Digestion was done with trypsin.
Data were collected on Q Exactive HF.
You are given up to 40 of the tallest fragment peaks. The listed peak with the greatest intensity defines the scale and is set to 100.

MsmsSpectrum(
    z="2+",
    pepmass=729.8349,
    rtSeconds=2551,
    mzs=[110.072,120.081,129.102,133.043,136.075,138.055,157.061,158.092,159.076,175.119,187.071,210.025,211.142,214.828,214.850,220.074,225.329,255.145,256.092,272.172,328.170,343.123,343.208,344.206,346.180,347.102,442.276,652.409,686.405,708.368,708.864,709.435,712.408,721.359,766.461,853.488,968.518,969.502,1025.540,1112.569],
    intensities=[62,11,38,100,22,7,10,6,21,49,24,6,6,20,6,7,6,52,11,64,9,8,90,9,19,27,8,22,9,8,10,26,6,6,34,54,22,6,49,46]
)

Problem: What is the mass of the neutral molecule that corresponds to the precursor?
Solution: With 1.00728 as the proton mass, (m/z − 1.00728) × 2 = 1457.655 Da.

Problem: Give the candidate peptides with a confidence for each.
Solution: DAC(cam)SGDSGGPLVAPR - 0.99

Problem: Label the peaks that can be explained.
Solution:
mz,ion
175.119,y1
272.172,y2
343.208,y3
442.276,y4
652.409,y6
709.435,y7
766.461,y8
853.488,y9
968.518,y10
1025.540,y11
1112.569,y12
187.071,b2
347.102,b3
158.092,y1-NH3
255.145,y2-NH3
159.076,a2
211.142,int. PL
133.043,imm. C(cam)

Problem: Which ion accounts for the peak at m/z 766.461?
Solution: The annotation at m/z 766.461 is y8, which stands for the last 8 residues (GGPLVAPR), charge 1+.

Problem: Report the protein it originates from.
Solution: Peptidase S1 domain-containing protein (DPMN_035481, A0A9D4RKM4), residues 234 to 248.

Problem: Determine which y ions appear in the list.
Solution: y1, y2, y3, y4, y6, y7, y8, y9, y10, y11 and y12.